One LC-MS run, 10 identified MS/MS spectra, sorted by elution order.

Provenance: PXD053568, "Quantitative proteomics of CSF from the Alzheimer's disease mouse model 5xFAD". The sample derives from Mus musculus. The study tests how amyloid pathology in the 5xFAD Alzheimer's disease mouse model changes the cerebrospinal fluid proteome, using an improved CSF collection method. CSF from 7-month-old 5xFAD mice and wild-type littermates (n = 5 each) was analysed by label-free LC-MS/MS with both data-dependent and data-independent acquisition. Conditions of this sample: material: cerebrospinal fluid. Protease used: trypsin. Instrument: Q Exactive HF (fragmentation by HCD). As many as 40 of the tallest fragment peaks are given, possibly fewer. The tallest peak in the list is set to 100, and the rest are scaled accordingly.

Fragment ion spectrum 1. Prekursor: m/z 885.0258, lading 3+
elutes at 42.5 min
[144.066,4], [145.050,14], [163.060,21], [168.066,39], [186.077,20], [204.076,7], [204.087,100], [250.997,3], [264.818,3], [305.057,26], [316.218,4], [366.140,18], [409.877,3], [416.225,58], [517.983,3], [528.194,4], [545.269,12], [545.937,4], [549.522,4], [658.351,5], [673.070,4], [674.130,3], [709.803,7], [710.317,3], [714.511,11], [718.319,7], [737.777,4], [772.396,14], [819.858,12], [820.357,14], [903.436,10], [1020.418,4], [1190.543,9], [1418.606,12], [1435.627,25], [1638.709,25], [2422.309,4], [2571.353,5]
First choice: MN[Glycan:HexNAc2Hex5]GTEMNLEPGSR selected as M+1, 90%
PTMs: an N-glycan of composition HexNAc2Hex5 on N2
Chemical formula: C102H170N20O57S2
Bonds covered: 6 of 12
Protein match: Contactin-2 (Cntn2, Q61330)
Location: 77-89
Species: Mus musculus
Order not fixed by the main ion series: M1-N2, G3-E5, P10-R13
Ion assignments:
y4: 416.225
y5: 545.269
y6: 658.351
y7: 772.396
y8: 903.436
y11: 1190.543
b9: 1020.418
HexNAc fragment oxonium: 144.066
HexNAc-2H2O oxonium: 168.066
HexNAc-H2O oxonium: 186.077
HexNAc oxonium: 204.087
HexHexNAc oxonium: 366.140
Hex2HexNAc oxonium: 528.194
Y0++: 718.319
Y1++: 819.858
Y0: 1435.627
Y1: 1638.709
Y1++ isotope: 820.357

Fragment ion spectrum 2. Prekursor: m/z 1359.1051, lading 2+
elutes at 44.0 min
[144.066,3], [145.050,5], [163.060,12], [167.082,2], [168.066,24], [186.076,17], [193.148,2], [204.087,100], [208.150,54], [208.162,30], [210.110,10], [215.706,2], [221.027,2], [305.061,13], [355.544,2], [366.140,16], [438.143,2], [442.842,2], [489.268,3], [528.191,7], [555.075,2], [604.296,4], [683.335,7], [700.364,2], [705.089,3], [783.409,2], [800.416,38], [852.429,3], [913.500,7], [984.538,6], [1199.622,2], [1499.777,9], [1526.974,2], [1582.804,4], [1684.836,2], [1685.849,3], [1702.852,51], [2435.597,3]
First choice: VN[Glycan:HexNAc2Hex5]SSQALPVDGGEVK selected as M+1, 90%
PTMs: an N-glycan of composition HexNAc2Hex5 on N2
Chemical formula: C109H182N20O59
Bonds covered: 6 of 14
Protein match: Neurexin-1 (Nrxn1, Q9CS84)
Location: 189-203
Species: Mus musculus
Order not fixed by the main ion series: V1-S3, S4-Q5, P8-V9, G11-K15
Ion assignments:
y5: 489.268
y6: 604.296
y8: 800.416
y9: 913.500
y10: 984.538
y12: 1199.622
b7: 700.364
b7-NH3: 683.335
HexNAc fragment oxonium: 144.066
HexNAc-2H2O oxonium: 168.066
HexNAc-H2O oxonium: 186.076
HexNAc oxonium: 204.087
HexHexNAc oxonium: 366.140
Hex2HexNAc oxonium: 528.191
Y0: 1499.777
Y1: 1702.852

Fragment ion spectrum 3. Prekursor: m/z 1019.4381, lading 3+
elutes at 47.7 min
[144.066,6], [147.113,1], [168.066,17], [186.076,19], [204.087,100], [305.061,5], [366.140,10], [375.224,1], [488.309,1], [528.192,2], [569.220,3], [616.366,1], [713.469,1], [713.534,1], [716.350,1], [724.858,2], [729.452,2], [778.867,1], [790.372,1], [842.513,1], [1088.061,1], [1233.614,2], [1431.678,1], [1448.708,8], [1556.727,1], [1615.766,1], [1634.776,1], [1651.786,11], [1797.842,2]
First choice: N[Glycan:HexNAc4Hex4Fuc1]TTC[Carbamidomethyl]QDLQIEVK selected as M+1, 90%
PTMs: an N-glycan of composition HexNAc4Hex4Fuc1 on N1 and carbamidomethylation on C4
Chemical formula: C121H203N21O67S
Bonds covered: 6 of 11
Order not fixed by the main ion series: N1-T2, T3-D6, E10-V11
Ion assignments:
y1: 147.113
y3: 375.224
y4: 488.309
y5: 616.366
y6: 729.452
y10: 1233.614
HexNAc fragment oxonium: 144.066
HexNAc-2H2O oxonium: 168.066
HexNAc-H2O oxonium: 186.076
HexNAc oxonium: 204.087
HexHexNAc oxonium: 366.140
Hex2HexNAc oxonium: 528.192
Y0++: 724.858
Y0: 1448.708
Y1: 1651.786
Y1+Fuc: 1797.842

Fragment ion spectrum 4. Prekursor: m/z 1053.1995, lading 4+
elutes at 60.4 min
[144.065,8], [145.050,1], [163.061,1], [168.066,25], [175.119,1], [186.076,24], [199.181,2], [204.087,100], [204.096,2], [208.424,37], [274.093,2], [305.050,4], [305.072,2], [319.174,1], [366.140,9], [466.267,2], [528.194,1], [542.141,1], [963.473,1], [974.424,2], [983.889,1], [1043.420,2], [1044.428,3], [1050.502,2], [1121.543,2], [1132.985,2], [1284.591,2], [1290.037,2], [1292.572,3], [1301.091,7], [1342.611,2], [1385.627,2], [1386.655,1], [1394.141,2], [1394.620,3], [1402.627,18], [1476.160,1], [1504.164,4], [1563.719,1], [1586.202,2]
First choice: ILDQAC[Carbamidomethyl]GTDNQTYASSC[Carbamidomethyl]HLFATK, glycosylated (about 1607 Da of glycan, composition uncertain), taking the precursor as the M+2 isotope peak, 90%
Ion assignments:
y4: 466.267
y8: 963.473
y9: 1050.502
y10: 1121.543
y11: 1284.591
y12: 1385.627
b9: 974.424
b20-H2O++: 1132.985
a2: 199.181
HexNAc fragment oxonium: 144.065
HexNAc-2H2O oxonium: 168.066
HexNAc-H2O oxonium: 186.076
HexNAc oxonium: 204.087
HexHexNAc oxonium: 366.140
Hex2HexNAc oxonium: 528.194
Y0++: 1301.091
Y1++: 1402.627
Y2++: 1504.164

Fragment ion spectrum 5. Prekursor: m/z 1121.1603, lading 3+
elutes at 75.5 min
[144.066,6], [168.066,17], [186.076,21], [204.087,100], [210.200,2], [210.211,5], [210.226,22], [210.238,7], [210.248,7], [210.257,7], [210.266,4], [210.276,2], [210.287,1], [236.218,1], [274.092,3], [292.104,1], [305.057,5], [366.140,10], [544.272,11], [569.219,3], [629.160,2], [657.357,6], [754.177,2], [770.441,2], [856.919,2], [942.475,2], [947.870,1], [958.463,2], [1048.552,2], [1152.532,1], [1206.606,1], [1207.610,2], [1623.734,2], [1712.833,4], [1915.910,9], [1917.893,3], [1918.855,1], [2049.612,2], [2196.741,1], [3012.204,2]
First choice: YTGNASAMFILPDQGK plus an N-glycan near 1648 Da; its composition is open, taking the precursor as the M+1 isotope peak, 90%
Ion assignments:
y5: 544.272
y6: 657.357
y7: 770.441
y9: 1048.552
b11-NH3: 1152.532
HexNAc fragment oxonium: 144.066
HexNAc-2H2O oxonium: 168.066
HexNAc-H2O oxonium: 186.076
HexNAc oxonium: 204.087
HexHexNAc oxonium: 366.140
Y0++: 856.919
Y1++: 958.463
Y0: 1712.833
Y1: 1915.910

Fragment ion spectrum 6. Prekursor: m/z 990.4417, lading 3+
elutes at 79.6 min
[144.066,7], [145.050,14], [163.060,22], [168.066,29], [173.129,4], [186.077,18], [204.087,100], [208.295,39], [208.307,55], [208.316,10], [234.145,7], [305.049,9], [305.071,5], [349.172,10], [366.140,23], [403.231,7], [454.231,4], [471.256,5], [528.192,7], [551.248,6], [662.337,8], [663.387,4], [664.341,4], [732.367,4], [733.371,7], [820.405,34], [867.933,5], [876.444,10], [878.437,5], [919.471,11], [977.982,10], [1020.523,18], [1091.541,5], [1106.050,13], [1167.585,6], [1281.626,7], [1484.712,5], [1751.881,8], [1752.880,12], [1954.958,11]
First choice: SLGNVN[Glycan:HexNAc2Hex5]FTVSAEALDSK selected as M+1, 90%
PTMs: an N-glycan of composition HexNAc2Hex5 on N6
Chemical formula: C121H198N22O63
Bonds covered: 9 of 16
Protein match: Alpha-2-macroglobulin-P (A2m, Q6GQT1)
Location: 864-880
Species: Mus musculus
Order not fixed by the main ion series: S1-V5, E12-L14, S16-K17
Ion assignments:
y2: 234.145
y3: 349.172
y6: 662.337
y7: 733.371
y8: 820.405
y9: 919.471
y10: 1020.523
y11: 1167.585
y12: 1281.626
b5: 471.256
b7: 732.367
b5-NH3: 454.231
a2: 173.129
HexNAc fragment oxonium: 144.066
HexNAc-2H2O oxonium: 168.066
HexNAc-H2O oxonium: 186.077
HexNAc oxonium: 204.087
HexHexNAc oxonium: 366.140
Hex2HexNAc oxonium: 528.192
Y0++: 876.444
Y1++: 977.982
Y0: 1751.881
Y1: 1954.958
Y0 isotope: 1752.880

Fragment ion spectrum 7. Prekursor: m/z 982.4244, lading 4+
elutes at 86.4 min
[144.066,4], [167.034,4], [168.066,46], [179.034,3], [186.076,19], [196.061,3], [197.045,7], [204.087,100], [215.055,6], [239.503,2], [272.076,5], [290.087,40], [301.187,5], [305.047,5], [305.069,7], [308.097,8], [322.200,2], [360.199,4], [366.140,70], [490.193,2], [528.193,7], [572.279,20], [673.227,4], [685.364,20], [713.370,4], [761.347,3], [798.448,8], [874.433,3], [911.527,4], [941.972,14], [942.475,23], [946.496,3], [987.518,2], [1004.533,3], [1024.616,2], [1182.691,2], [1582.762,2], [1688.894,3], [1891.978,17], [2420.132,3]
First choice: YTGN[Glycan:HexNAc4Hex5NeuGc2]ASALLILPDQGR selected as M+1, 90%
PTMs: an N-glycan of composition HexNAc4Hex5NeuGc2 on N4
Chemical formula: C158H257N27O87
Bonds covered: 7 of 15
Protein match: Serine protease inhibitor A3K (Serpina3k, P07759)
Location: 267-282
Species: Mus musculus
Order not fixed by the main ion series: Y1-A5, S6-A7, P12-D13, Q14-R16
Ion assignments:
y3: 360.199
y5: 572.279
y6: 685.364
y7: 798.448
y8: 911.527
y9: 1024.616
y11: 1182.691
b10: 1004.533
b5-NH3: 490.193
b8-NH3: 761.347
b9-NH3: 874.433
b10-NH3: 987.518
HexNAc fragment oxonium: 144.066
HexNAc-2H2O oxonium: 168.066
HexNAc-H2O oxonium: 186.076
HexNAc oxonium: 204.087
NeuGc-H2O oxonium: 290.087
NeuGc oxonium: 308.097
HexHexNAc oxonium: 366.140
Hex2HexNAc oxonium: 528.193
Y1++: 946.496
Y0: 1688.894
Y1: 1891.978

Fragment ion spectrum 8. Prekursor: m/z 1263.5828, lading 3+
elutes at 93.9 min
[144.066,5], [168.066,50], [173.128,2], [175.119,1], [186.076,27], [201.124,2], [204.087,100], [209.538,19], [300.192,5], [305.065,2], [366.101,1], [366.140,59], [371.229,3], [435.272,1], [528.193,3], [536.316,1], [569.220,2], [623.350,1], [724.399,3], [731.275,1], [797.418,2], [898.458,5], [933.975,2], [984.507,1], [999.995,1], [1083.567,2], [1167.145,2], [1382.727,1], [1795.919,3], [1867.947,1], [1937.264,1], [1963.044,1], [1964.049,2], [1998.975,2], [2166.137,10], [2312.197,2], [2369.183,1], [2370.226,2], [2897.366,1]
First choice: TVVAPSTEGGLNLTSTFLR with an N-glycan of about 1826 Da, composition not settled, 90%
Ion assignments:
y1: 175.119
y3: 435.272
y4: 536.316
y5: 623.350
y6: 724.399
b2: 201.124
b3: 300.192
b4: 371.229
a2: 173.128
HexNAc fragment oxonium: 144.066
HexNAc-2H2O oxonium: 168.066
HexNAc-H2O oxonium: 186.076
HexNAc oxonium: 204.087
HexHexNAc oxonium: 366.140
Hex2HexNAc oxonium: 528.193
Y1++: 1083.567
Y0: 1963.044
Y1: 2166.137
Y0 isotope: 1964.049

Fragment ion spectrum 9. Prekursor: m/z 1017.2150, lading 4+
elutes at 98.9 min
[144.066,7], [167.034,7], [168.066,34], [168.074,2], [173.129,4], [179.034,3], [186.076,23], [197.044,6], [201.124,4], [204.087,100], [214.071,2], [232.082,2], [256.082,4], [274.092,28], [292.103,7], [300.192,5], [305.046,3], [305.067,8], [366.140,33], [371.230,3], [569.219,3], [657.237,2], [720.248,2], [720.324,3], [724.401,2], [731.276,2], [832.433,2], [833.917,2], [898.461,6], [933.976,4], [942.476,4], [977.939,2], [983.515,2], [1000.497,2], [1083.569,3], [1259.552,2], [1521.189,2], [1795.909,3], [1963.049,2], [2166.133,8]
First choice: TVVAPSTEGGLNLTSTFLR, glycosylated (about 2102 Da of glycan, composition uncertain), taking the precursor as the M+1 isotope peak, 90%
Ion assignments:
y6: 724.401
y16++: 832.433
b2: 201.124
b3: 300.192
b4: 371.230
a2: 173.129
HexNAc fragment oxonium: 144.066
HexNAc-2H2O oxonium: 168.066
HexNAc-H2O oxonium: 186.076
HexNAc oxonium: 204.087
HexHexNAc oxonium: 366.140
Y1++: 1083.569
Y0: 1963.049
Y1: 2166.133

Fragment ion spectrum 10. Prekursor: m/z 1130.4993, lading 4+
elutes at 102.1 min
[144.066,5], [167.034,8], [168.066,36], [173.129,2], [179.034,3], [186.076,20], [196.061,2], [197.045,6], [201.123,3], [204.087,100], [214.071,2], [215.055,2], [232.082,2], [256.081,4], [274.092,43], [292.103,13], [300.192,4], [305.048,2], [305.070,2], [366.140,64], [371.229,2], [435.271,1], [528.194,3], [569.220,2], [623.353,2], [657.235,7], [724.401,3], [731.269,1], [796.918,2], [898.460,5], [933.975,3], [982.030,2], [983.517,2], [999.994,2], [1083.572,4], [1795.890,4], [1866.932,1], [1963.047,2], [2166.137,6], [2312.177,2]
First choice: TVVAPSTEGGLN[Glycan:HexNAc5Hex5Fuc1NeuAc2]LTSTFLR selected as M+2, 90%
PTMs: an N-glycan of composition HexNAc5Hex5Fuc1NeuAc2 on N12
Chemical formula: C184H302N30O99
Bonds covered: 6 of 18
Protein match: Prostaglandin-H2 D-isomerase (Ptgds, O09114)
Location: 67-85
Species: Mus musculus
Order not fixed by the main ion series: T1-V2, P5-L13, S15-T16, F17-R19
Ion assignments:
y3: 435.271
y5: 623.353
y6: 724.401
y15++: 796.918
b2: 201.123
b3: 300.192
b4: 371.229
a2: 173.129
HexNAc fragment oxonium: 144.066
HexNAc-2H2O oxonium: 168.066
HexNAc-H2O oxonium: 186.076
HexNAc oxonium: 204.087
NeuAc-H2O oxonium: 274.092
NeuAc oxonium: 292.103
HexHexNAc oxonium: 366.140
Hex2HexNAc oxonium: 528.194
HexHexNAcNeuAc oxonium: 657.235
Y0++: 982.030
Y1++: 1083.572
Y0: 1963.047
Y1: 2166.137
Y1+Fuc: 2312.177